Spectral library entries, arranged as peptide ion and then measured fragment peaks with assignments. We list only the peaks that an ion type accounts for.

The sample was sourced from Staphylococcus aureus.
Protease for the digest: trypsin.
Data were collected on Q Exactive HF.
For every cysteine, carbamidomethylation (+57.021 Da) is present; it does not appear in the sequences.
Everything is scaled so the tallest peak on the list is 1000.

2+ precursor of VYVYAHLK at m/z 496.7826
72.081|415 imm(V); 84.081|133 imm(K-NH3); 86.097|1000 imm(L/I)
110.072|301 imm(H); 129.102|174 y1-H2O; 130.087|91 y1-NH3
136.076|959 imm(Y); 147.113|163 y1; 181.108|44 internal AH-CO
207.113|57 internal YA-CO; 209.104|69 internal AH; 223.156|59 internal HL-CO
235.108|48 internal YA; 235.144|504 a2; 251.150|120 internal HL
260.197|47 y2; 263.139|178 b2; 372.167|159 internal YAH
397.256|98 y3; 468.293|58 y4; 471.236|70 internal VYAH
631.357|83 y5; 730.425|62 y6
ID confidence: very high

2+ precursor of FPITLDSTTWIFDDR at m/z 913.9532
158.092|77 y1-NH3; 159.092|99 imm(W); 175.119|730 y1
183.149|640 internal PI-CO; 187.144|138 internal IT-CO; 197.129|90 internal IT-H2O
211.144|330 internal PI; 215.139|212 internal IT; 217.134|736 a2
245.129|706 b2; 290.146|1000 y2; 294.181|369 internal PIT-H2O
312.192|342 internal PIT; 340.202|159 b3-H2O; 358.213|123 b3
405.173|84 y3; 441.250|182 b4-H2O; 459.260|158 b4
535.214|91 y4-NH3; 540.305|92 internal PITLD; 552.242|237 y4
665.327|179 y5; 851.405|198 y6; 952.454|172 y7
1053.503|167 y8; 1140.532|740 y9; 1255.559|592 y10
1368.645|373 y11; 1451.672|81 y12-H2O; 1469.691|730 y12
1582.775|278 y13
ID confidence: very high